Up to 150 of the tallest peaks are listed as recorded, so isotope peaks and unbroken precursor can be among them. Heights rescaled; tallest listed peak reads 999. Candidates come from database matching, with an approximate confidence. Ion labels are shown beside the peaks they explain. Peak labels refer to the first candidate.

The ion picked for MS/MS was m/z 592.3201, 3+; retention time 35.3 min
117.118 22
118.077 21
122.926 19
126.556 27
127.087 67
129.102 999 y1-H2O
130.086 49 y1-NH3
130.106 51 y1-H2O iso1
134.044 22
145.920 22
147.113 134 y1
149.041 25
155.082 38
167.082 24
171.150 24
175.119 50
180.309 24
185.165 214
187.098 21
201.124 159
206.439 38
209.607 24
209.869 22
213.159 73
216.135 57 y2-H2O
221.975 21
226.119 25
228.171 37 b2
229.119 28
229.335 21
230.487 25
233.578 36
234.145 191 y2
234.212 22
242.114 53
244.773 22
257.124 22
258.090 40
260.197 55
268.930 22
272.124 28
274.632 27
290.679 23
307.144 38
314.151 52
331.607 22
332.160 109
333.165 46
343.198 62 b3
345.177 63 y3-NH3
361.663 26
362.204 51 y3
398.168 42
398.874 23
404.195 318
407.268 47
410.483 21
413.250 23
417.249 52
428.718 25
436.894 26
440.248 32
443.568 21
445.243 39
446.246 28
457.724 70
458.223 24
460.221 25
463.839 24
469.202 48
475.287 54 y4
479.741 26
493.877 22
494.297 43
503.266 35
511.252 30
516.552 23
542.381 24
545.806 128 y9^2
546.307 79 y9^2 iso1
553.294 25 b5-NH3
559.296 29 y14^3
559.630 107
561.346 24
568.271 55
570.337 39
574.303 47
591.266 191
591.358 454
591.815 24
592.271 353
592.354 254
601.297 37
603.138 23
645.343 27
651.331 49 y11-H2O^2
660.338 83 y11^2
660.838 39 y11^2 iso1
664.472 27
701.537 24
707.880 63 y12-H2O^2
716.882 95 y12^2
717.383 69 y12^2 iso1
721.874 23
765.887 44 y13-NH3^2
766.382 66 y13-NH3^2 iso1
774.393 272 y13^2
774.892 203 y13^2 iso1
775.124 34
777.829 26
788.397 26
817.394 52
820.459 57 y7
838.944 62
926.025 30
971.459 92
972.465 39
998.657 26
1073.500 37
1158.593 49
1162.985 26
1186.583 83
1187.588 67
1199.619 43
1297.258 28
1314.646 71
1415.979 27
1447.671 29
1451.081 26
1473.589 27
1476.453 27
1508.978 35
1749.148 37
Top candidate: VKDINDNRPTFLQSK, 99%
PTMs: none | Monoisotopic mass: 1773.9373 Da | Mass error: +0.6 ppm | Matched intensity: 36% | Backbone bonds with an ion: 10 of 14 | Source protein: Cadherin-17 (CDH17, Q12864) | Protein's organism: Homo sapiens | Neutral mass: 1773.938 Da

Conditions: The sample was obtained from Homo sapiens. Experimental condition: clinical group: histologically normal; time: adult; material: colon; extract: basic reversed-phase peptide fractionation; method: basic reversed-phase fractionation, LTQ Orbitrap Elite; fraction: 10. The peptides result from digestion with trypsin. Fragmentation = HCD.